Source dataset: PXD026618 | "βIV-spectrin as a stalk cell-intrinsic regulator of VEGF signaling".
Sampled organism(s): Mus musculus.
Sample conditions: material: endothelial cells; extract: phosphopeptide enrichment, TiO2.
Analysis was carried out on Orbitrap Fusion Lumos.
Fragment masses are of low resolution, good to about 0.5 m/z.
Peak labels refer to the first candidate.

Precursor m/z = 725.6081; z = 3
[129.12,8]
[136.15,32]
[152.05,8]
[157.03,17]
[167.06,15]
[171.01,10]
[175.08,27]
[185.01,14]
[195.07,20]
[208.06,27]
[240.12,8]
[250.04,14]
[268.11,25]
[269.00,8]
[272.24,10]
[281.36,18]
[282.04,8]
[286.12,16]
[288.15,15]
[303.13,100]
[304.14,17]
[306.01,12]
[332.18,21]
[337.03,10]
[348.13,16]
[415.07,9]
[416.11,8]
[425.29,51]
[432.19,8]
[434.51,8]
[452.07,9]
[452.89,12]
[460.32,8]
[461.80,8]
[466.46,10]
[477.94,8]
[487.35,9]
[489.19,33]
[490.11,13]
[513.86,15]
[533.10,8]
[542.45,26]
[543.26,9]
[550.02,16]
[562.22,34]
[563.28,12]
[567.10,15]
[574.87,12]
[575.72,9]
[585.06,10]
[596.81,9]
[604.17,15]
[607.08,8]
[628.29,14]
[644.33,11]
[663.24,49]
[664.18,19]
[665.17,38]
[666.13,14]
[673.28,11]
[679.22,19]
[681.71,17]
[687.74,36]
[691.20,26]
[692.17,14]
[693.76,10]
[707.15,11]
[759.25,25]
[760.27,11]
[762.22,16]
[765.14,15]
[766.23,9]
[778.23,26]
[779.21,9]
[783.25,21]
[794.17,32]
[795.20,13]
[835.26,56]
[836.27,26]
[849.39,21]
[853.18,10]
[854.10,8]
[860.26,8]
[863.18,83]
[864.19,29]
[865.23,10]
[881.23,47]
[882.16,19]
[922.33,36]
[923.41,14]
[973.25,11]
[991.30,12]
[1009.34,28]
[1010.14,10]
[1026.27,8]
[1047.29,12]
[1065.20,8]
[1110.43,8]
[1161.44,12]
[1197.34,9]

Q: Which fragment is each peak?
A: 175.08 = y1 +R, 303.13 = y2 +Q, 152.05 = y2²⁺, 489.19 = y4 +AD, 604.17 = y5 +D, 691.20 = y6 +S, 778.23 = y7 +S, 835.26 = y8 +G, 922.33 = y9 +S, 461.80 = y9²⁺, 1009.34 = y10 +S, 1110.43 = y11 +T, 268.11 = b2 +(-17.03)-QR, 550.02 = b4 +S(+79.97)D, 665.17 = b5 +D, 794.17 = b6 +E, 881.23 = b7 +S, 1065.20 = b9 +PS, 157.03 = y1-H2O, 286.12 = y2-NH3, 673.28 = y6-H2O, 250.04 = b2-H2O, 452.07 = b4-H3PO4, 567.10 = b5-H3PO4, 783.25 = b7-H3PO4, 863.18 = b7-H2O, 1047.29 = b9-H2O, 693.76 = b14-H3PO4²⁺, 240.12 = a2, 853.18 = a7, 490.11 = y4+i, 666.13 = b5+i, 692.17 = y6+i, 779.21 = y7+i, 795.20 = b6+i, 836.27 = y8+i, 882.16 = b7+i, 923.41 = y9+i, 1010.14 = y10+i

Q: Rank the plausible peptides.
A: (-17.03)-QRS(+79.97)DDESPSTSSGSSDADQR
Certainty: 0.98
Alternatives: -